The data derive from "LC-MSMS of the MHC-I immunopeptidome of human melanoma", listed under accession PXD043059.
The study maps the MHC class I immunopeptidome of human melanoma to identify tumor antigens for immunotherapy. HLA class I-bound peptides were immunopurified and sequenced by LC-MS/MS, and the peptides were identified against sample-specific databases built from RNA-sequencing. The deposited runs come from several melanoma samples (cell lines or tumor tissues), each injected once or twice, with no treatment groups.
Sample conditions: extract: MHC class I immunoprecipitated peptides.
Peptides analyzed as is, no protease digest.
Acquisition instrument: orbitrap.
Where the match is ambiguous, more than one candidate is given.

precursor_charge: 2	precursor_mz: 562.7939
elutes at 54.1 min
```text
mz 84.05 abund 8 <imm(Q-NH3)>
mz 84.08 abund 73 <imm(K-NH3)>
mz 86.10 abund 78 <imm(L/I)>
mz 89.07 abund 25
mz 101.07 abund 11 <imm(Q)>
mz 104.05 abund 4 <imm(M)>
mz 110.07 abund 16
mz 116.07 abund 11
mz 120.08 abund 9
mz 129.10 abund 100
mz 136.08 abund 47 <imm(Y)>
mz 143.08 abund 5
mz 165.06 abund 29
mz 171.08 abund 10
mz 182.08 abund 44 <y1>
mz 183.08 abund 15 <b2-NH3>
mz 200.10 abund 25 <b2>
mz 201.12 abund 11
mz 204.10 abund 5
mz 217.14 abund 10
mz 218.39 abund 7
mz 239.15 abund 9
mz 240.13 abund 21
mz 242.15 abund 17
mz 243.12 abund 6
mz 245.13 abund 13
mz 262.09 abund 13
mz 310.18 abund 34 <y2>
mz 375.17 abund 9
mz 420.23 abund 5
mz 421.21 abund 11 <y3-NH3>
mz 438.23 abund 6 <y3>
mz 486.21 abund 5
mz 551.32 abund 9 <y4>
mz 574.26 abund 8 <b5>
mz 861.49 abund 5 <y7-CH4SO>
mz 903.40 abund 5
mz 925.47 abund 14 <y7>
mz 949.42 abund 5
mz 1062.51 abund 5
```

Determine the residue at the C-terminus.
It is tyrosine (Y).

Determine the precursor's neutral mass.
Using (m/z − 1.00728) × 2, the mass is 1123.573 Da.

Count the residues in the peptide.
The peptide is 9 residues long.

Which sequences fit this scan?
AQM[+15.9949]NLLQKY
Match probability: 0.99

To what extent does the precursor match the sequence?
The expected m/z is 562.7921, making the error +3.3 ppm.